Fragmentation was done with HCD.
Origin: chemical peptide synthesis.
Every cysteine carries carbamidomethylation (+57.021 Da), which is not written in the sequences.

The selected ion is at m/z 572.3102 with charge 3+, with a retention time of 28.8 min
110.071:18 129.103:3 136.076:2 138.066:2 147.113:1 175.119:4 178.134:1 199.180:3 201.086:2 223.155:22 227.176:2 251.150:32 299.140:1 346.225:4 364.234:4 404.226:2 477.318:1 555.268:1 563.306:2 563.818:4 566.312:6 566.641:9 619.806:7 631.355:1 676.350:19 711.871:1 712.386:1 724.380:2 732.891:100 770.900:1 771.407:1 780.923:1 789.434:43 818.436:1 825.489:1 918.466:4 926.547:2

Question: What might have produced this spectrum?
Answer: HLLLCQYRNIGTAR (prob. 0.99)

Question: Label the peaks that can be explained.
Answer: imm(H) = 110.071; imm(Y) = 136.076; y1+ = 175.119; int LL-CO = 199.180; a2+ = 223.155; int LL = 227.176; b2+ = 251.150; b3-H2O+ = 346.225; b3+ = 364.234; y4+ = 404.226; b4+ = 477.318; precursor-H2O+++ = 566.312; precursor-NH3+++ = 566.641; y10++ = 619.806; y6+ = 631.355; y11++ = 676.350; y12-NH3++ = 724.380; y12++ = 732.891; b13++ = 770.900; b13++ isotope = 771.407; y13-NH3++ = 780.923; y13++ = 789.434

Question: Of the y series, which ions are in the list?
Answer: y1, y4, y6, y10, y11, y12 and y13.